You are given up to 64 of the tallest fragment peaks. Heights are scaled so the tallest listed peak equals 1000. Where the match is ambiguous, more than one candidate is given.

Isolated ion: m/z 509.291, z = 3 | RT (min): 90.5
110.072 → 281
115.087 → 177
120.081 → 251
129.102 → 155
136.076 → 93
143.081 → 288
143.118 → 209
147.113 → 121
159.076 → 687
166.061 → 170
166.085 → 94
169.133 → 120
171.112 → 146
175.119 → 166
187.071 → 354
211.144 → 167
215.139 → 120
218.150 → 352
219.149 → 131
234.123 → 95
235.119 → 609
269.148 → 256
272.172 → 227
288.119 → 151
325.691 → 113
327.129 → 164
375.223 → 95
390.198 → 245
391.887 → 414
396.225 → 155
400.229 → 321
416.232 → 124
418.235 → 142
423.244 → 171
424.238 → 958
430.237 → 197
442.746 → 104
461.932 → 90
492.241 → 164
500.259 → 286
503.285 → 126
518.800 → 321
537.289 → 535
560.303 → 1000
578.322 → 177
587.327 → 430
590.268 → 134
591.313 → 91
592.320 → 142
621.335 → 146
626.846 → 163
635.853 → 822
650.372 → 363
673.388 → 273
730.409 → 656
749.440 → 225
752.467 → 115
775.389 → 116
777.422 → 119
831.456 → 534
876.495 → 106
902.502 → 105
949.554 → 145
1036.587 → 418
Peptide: AALPHSSIVLHQPR
Probability correct: 0.99
Calculated monoisotopic mass: 1524.8525 Da | Cleavages seen: 11 of 13 | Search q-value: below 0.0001 | Neutral mass: 1524.851 Da
Peak identities:
imm(H) 110.072
a2 115.087
b2 143.081
y1 175.119
y4^2 269.148
y2 272.172
y5^2 325.691
y6^2 375.223
y3 400.229
y11^3 424.238
y12^3 461.932
prec-H2O^3 503.285
y9^2 518.800
y4 537.289
y10-H2O^2 578.322
y10^2 587.327
PHSSIV internal 621.335
y11-H2O^2 626.846
y11^2 635.853
y5 650.372
y6 749.440
b8 777.422
b9 876.495
y8 949.554
y9 1036.587

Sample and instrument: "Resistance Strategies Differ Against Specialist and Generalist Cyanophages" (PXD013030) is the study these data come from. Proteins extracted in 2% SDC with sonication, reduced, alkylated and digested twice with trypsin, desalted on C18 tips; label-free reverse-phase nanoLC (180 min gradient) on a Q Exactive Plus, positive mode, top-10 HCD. Recorded for this sample: organism: Synechococcus; treatment: cyanophage infection. Protein cleavage by trypsin. Ions fragmented via HCD.